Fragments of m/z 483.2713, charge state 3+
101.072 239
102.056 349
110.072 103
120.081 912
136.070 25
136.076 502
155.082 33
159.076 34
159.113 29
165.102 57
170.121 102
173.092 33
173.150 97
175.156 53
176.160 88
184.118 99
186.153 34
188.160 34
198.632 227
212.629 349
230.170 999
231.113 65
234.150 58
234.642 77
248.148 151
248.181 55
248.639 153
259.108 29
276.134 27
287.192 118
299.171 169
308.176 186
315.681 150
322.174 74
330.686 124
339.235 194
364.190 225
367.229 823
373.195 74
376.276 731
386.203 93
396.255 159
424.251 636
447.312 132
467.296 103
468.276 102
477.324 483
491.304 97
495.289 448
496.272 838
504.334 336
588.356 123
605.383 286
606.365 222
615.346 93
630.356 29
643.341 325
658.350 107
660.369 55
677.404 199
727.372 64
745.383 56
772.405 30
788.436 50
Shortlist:
* [TMT6plex]-HEFQAETK[TMT6plex]: 99%
Modified residues: a TMT 6/10/11-plex tag on the N-terminus and a TMT 6/10/11-plex tag on K8
Matched intensity: 56%
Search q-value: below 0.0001
Taxon: Mus musculus
Order taken from the database: none
Peak annotations:
376.28 y1 +K[TMT6plex]
477.32 y2 +T
606.37 y3 +E
677.40 y4 +A
367.23 b1 +[TMT6plex]-H
184.12 b1^2
496.27 b2 +E
248.64 b2^2
643.34 b3 +F
322.17 b3^2
386.20 b4^2 +Q
588.36 y3-H2O
788.44 y5-NH3
339.24 a1
468.28 a2
615.35 a3
276.13 internal FQ
101.07 immonium Q
102.06 immonium E
110.07 immonium H
120.08 immonium F
230.17 tag ion
Probable second peptide in the scan: [TMT6plex]-GHAYSVTGAK[TMT6plex] [z=3] - b2 424.25, y2 447.31, b3 495.29, y3 504.33, y4 605.38, b4 658.35, b5 745.38

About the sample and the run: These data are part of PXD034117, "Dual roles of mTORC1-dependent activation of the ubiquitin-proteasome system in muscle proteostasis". The sample material stems from Mus musculus. Recorded for this sample: material: skeletal muscle. Digestion protease: trypsin. MS/MS acquired on Q Exactive HF.